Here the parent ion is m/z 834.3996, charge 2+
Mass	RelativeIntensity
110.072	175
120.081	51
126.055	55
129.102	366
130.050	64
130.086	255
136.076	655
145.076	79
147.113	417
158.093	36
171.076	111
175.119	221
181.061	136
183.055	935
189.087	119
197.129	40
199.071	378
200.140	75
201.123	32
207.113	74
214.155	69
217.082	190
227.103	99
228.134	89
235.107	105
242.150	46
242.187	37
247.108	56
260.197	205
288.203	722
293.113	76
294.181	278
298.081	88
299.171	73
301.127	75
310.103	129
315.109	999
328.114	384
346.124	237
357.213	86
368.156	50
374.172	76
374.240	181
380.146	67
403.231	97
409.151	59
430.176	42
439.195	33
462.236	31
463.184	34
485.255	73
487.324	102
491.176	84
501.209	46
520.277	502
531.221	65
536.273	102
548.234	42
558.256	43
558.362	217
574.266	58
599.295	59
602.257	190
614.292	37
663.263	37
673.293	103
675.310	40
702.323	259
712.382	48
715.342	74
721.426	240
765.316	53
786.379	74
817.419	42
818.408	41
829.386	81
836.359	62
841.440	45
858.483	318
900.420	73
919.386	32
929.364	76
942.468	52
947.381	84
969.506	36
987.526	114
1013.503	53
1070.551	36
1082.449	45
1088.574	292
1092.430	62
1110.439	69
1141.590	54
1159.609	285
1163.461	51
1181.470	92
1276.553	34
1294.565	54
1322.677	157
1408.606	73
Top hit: ESEYATEHYALNLK
P(correct): 99%
Formula: C74H110N18O26; Monoisotopic mass: 1666.7839 Da; Explained intensity: 52%; Cleavages seen: 12 of 13; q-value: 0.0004; Protein match: Ets DNA-binding protein pokkuri (LOC118282056, A0A2H1VVT5); Location: 454-467; Order not fixed by the main ion series: E1-S2
Fragment assignments: 110.072 [imm. H]; 129.102 [y1-H2O]; 130.086 [y1-NH3]; 136.076 [imm. Y]; 147.113 [y1]; 189.087 [a2]; 199.071 [b2-H2O]; 200.140 [internal LN-CO]; 207.113 [internal YA-CO]; 217.082 [b2]; 228.134 [internal LN]; 235.107 [internal YA]; 242.187 [y2-H2O]; 260.197 [y2]; 293.113 [internal EY]; 299.171 [internal ALN]; 301.127 [internal HY]; 328.114 [b3-H2O]; 346.124 [b3]; 357.213 [y3-NH3]; 368.156 [internal TEH]; 374.240 [y3]; 380.146 [internal SEY]; 430.176 [internal EHY]; 439.195 [internal ATEH]; 462.236 [internal YALN]; 485.255 [internal HYAL]; 487.324 [y4]; 491.176 [b4-H2O]; 501.209 [internal EHYA]; 531.221 [internal TEHY]; 536.273 [y9-NH3²⁺]; 558.362 [y5]; 663.263 [b6-H2O]; 721.426 [y6]; 858.483 [y7]; 919.386 [a8]; 929.364 [b8-H2O]; 947.381 [b8]; 987.526 [y8]; 1082.449 [a9]; 1088.574 [y9]; 1092.430 [b9-H2O]; 1110.439 [b9]; 1159.609 [y10]; 1163.461 [b10-H2O]; 1181.470 [b10]; 1276.553 [b11-H2O]; 1294.565 [b11]; 1322.677 [y11]; 1408.606 [b12]

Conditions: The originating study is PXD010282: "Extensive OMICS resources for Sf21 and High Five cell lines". Species listed for the study: Spodoptera frugiperda and Trichoplusia ni. Sample details: strain: Sf21; material: cells; extract: tryptic peptides, high pH reversed-phase prefractionated; method: MaxQuant Andromeda peak list, HCD FTMS. Digested with trypsin. Charge deconvolution was applied to those fragments whose charge was readable.